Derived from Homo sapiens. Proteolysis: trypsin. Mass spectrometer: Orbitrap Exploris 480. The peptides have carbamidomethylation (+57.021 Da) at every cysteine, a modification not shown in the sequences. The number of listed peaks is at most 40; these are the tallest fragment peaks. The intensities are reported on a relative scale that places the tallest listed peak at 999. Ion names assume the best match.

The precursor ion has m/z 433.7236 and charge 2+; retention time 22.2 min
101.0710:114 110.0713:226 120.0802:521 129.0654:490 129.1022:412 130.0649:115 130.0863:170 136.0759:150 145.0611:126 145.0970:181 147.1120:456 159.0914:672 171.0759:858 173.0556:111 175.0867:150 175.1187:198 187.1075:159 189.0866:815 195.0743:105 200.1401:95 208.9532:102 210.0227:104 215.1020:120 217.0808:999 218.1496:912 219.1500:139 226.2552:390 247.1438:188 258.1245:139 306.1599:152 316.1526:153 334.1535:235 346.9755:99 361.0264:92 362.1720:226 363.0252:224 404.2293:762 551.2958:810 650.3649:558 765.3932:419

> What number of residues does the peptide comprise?
7 residues.

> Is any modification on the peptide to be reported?
No modification to report.

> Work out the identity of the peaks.
147.1120: y1 +K
218.1496: y2 +A
404.2293: y3 +W
551.2958: y4 +F
650.3649: y5 +V
765.3932: y6 +D
217.0808: b2 +TD
316.1526: b3 +V
129.1022: y1-H2O
130.0863: y1-NH3
200.1401: y2-H2O
189.0866: a2
187.1075: int DV-CO
215.1020: int DV
219.1500: int VF-CO
247.1438: int VF
258.1245: int WA
306.1599: int FW-CO
334.1535: int FW
362.1720: int DVF
120.0802: F immonium
159.0914: W immonium

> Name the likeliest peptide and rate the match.
TDVFWAK
Certainty: confident

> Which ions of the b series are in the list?
b2 and b3.

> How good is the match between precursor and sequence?
Theory gives m/z 433.7240; the error is then -0.9 ppm.

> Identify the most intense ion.
m/z 217.0808 is identified as b2, representing the first 2 residues (TD), charge 1+.

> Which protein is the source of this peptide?
Prothrombin (F2, P00734), residues 80 to 86.